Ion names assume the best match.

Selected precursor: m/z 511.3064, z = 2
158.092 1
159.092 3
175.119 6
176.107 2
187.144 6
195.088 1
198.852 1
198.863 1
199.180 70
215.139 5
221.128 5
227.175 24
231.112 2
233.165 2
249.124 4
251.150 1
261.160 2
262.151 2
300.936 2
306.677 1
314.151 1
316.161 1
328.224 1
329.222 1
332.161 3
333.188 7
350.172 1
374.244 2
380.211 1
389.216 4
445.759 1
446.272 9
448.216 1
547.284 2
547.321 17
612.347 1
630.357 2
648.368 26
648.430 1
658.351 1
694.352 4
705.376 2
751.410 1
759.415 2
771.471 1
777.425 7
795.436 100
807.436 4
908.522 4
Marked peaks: 175.119: y1, 262.151: y2, 333.188: y3, 446.272: y4, 547.321: y5, 648.368: y6, 795.436: y7, 908.522: y8, 227.175: b2, 374.244: b3, 158.092: y1-NH3, 316.161: y3-NH3, 630.357: y6-H2O, 777.425: y7-H2O, 389.216: y7-H2O++, 445.759: y8-H2O++, 199.180: a2, 221.128: internal FT-CO, 231.112: internal FT-H2O, 233.165: internal IF-CO, 249.124: internal FT, 261.160: internal IF, 332.161: internal FTT-H2O, 350.172: internal FTT
Candidates, best first: {"LIFTTIASR": "99%"}
PTMs: none | Mass error: +1.4 ppm | Bond coverage: 8 of 8
Probably co-isolated: TLLFVASDR (2+, m/z 511.29): 215.139: b2, 328.224: b3, 448.216: y4, 547.284: y5, 694.352: y6, 807.436: y7

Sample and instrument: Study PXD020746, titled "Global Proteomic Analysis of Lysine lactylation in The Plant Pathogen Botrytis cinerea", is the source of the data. The sample: organism: Botrytis cinerea; strain: B05.10; material: mycelium; genotype: wild type; medium: YEPD; extract: anti-lactyllysine enriched tryptic peptides. Protease for the digest: trypsin. How were the spectra acquired? On Q Exactive HF, using HCD.